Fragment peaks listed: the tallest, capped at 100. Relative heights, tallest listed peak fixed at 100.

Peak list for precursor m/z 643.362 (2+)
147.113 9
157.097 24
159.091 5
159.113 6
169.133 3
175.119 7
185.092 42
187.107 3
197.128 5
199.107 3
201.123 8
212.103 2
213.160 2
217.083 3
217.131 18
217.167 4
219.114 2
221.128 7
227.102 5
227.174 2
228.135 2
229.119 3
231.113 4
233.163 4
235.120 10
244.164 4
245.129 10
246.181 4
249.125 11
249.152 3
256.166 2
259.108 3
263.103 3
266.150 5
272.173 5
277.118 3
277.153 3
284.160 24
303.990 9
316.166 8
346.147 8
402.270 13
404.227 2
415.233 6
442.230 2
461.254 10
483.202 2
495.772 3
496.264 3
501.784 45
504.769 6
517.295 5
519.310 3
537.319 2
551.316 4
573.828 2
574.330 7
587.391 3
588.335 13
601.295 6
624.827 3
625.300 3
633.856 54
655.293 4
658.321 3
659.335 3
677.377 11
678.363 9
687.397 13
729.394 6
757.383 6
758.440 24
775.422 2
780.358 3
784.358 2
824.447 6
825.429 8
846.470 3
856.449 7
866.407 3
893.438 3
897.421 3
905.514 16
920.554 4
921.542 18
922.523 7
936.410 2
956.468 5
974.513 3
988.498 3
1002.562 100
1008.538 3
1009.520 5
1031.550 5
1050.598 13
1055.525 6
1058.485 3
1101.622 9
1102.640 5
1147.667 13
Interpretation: SPVPFAVAN[Deamidated]GVVK (very strong)
Formula: C60H96N14O17; Calculated mass: 1284.7078 Da; Protein match: SEC23-interacting protein (SEC23IP, A0AAA9TNE8); Position in protein: 568-580; Measured neutral mass: 1284.709 Da; Residues the ladder does not order: S1-P2, G10-V11
Annotation: 147.113: y1 | 157.097: a2 | 169.133: internal PV-CO | 185.092: b2 | 197.128: internal PV | 219.114: internal FA | 245.129: internal PF | 246.181: y2 | 256.166: a3 | 266.150: b3-H2O | 284.160: b3 | 316.166: internal PFA | 402.270: y4 | 415.233: internal VPFA | 501.784: y10++ | 517.295: y5 | 551.316: y11++ | 588.335: y6 | 601.295: internal PFAVAN[Deamidated] | 687.397: y7 | 758.440: y8 | 905.514: y9 | 1002.562: y10 | 1101.622: y11

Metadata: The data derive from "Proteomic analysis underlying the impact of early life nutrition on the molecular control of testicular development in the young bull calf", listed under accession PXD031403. Sample source (organism): Bos taurus. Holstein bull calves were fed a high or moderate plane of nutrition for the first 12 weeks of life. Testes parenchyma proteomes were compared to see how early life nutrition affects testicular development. Testis tissue homogenized, digested with PreOmics iST kit; label-free DDA on Q Exactive HF-X with M-Class UPLC, C18 column, 85 min gradient. Sample details: material: testes parenchyma. Protein cleavage by trypsin. Fragmentation: HCD.